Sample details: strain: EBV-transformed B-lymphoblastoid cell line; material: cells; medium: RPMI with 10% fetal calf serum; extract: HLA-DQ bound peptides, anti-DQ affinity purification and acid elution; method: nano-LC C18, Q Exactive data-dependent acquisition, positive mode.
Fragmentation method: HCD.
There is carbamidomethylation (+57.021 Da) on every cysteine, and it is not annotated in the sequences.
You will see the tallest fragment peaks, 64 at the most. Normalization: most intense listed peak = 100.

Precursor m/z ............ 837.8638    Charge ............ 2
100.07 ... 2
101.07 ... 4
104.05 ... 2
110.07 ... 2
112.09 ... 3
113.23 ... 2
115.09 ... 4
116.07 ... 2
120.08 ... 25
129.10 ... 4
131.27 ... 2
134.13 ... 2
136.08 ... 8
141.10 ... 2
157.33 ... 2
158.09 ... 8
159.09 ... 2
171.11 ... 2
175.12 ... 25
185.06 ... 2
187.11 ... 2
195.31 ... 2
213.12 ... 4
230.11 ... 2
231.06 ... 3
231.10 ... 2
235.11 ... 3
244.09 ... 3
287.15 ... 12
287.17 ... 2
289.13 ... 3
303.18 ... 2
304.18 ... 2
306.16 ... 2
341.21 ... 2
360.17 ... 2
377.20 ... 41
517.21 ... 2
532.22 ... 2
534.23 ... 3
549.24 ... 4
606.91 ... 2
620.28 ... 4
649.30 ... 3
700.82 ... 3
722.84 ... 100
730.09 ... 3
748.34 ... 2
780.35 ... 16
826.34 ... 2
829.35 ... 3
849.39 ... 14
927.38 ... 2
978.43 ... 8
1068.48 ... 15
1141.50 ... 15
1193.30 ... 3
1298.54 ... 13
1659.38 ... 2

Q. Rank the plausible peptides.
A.
1) DDFRYETQAGDAMR: 99%

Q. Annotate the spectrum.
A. 101.07 [Q immonium] | 104.05 [M immonium] | 112.09 [R-NH3 immonium] | 120.08 [F immonium] | 136.08 [Y immonium] | 158.09 [y1-NH3] | 175.12 [y1] | 230.11 [int. TQ] | 231.06 [b2] | 231.10 [int. ET] | 244.09 [int. AGD] | 289.13 [y2-NH3] | 304.18 [int. FR] | 306.16 [y2] | 360.17 [y3-NH3] | 377.20 [y3] | 517.21 [b4-NH3] | 532.22 [y5-NH3] | 534.23 [b4] | 549.24 [y5] | 620.28 [y6] | 649.30 [y11++] | 722.84 [y12++] | 748.34 [y7] | 780.35 [y13++] | 826.34 [b6] | 829.35 [parent-NH3++] | 849.39 [y8] | 927.38 [b7] | 978.43 [y9] | 1141.50 [y10] | 1298.54 [b11]